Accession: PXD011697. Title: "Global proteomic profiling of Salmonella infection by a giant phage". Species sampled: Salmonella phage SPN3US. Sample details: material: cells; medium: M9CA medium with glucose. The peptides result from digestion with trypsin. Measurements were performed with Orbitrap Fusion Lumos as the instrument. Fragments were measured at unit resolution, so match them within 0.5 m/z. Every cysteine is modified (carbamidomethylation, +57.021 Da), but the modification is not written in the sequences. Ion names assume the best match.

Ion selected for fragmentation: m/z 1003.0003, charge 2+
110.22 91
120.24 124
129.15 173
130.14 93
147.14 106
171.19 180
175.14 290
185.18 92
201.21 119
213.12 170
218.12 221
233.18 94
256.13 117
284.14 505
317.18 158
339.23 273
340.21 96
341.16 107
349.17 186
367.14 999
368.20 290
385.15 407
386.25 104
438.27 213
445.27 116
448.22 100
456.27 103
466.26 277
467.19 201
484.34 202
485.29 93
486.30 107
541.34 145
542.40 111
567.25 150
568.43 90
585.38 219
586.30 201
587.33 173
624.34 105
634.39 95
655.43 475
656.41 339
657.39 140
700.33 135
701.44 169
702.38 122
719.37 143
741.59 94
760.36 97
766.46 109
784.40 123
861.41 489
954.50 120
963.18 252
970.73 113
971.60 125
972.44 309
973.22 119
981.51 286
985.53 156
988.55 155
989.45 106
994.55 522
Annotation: 147.14: y1, 218.12: y2, 317.18: y3, 445.27: y4, 655.43: y6, 784.40: y7, 988.55: y9, 861.41: y16++, 213.12: b2, 284.14: b3, 385.15: b4, 484.34: b5, 585.38: b6, 129.15: y1-H2O, 541.34: y5-NH3, 766.46: y7-H2O, 367.14: b4-H2O, 466.26: b5-H2O, 567.25: b6-H2O, 624.34: b7-H2O, 185.18: a2, 256.13: a3, 456.27: a5, 120.24: F immonium, 368.20: b4-H2O isotope, 386.25: b4 isotope, 989.45: y9 isotope
Top candidate: (+26)-EGATVTGLDM(ox)GFEPLQVAK, 0.90
Theoretical neutral mass: 2003.9874 Da | Mass error: -0.7 ppm | Cleavages seen: 12 of 18 | Precursor neutral mass: 2003.986 Da